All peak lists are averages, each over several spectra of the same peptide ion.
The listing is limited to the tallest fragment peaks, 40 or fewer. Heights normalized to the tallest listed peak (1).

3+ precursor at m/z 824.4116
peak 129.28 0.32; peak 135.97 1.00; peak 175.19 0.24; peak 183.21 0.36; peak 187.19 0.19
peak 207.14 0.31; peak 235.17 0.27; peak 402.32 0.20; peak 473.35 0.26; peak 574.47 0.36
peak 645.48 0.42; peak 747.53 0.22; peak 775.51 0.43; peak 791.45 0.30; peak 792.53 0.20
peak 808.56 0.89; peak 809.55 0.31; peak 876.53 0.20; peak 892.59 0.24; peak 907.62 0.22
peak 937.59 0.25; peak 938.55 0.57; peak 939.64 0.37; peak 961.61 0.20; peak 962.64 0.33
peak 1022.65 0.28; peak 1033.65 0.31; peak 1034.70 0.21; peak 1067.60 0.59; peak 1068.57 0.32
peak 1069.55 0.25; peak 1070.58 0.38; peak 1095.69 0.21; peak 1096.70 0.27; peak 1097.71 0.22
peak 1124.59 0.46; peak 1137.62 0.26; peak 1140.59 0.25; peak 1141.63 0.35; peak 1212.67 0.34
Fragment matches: {"y7+": 808.56, "b8+": 1067.60, "b7+": 938.55, "b9+": 1124.59, "b6+": 775.51, "y6+": 645.48, "b7+ 13C": 939.64, "y5+": 574.47, "y17++": 962.64, "b8+ 13C": 1068.57, "y7+ 13C": 809.55, "y7-NH3+": 791.45, "y9+": 1022.65, "a9+": 1096.70, "y4+": 473.35, "y10+": 1137.62, "y8+": 907.62, "a6+": 747.53, "y3+": 402.32}
Candidate: YRVENLYEGPLDDVYATAIRN
Confidence: very high
Chemical formula: C110H167N29O36
Matched intensity: 53%
Backbone bonds with an ion: 13 of 20
Order not shown by the fragments: Y1-E4, N5-L6, P10-L11, I19-N21

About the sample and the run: Sample from Zea mays. The peptide ions were fragmented by HCD. Fragment masses are of low resolution, good to about 0.5 m/z.